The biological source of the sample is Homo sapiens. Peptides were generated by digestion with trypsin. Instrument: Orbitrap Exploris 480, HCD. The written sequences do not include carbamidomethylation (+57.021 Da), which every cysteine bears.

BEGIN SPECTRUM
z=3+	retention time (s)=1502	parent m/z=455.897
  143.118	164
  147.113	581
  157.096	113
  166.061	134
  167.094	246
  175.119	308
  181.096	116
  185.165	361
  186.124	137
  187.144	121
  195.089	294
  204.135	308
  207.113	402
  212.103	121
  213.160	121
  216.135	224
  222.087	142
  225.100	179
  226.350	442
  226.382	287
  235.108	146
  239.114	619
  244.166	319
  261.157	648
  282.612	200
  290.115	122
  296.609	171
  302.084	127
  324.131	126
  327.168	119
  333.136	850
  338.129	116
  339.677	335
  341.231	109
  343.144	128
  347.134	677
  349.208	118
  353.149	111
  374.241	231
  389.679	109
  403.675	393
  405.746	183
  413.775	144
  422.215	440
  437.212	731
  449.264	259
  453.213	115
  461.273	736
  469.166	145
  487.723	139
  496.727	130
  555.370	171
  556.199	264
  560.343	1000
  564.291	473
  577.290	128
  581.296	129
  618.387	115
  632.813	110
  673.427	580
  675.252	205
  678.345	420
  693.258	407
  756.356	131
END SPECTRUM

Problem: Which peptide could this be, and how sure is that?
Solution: THDDSHLVSLGGK
Confidence in the match: near certain, 99%

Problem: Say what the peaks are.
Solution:
ion	m/z
y(1) +K	147.113
y(2) +G	204.135
y(3) +G	261.157
y(4) +L	374.241
y(5) +S	461.273
y(6) +V	560.343
y(7) +L	673.427
y(8)²⁺ +H	405.746
y(9)²⁺ +S	449.264
y(11)²⁺ +DD	564.291
y(12)³⁺ +H	422.215
b(2) +TH	239.114
b(4) +DD	469.166
b(5) +S	556.199
b(6) +H	693.258
b(6)²⁺	347.134
b(7)²⁺ +L	403.675
b(8)²⁺ +V	453.213
b(9)²⁺ +S	496.727
y(2)-H2O	186.124
b(6)-H2O	675.252
b(6)-H2O²⁺	338.129
b(9)-H2O²⁺	487.723
internal LV-CO	185.165
internal LV	213.160
internal SH	225.100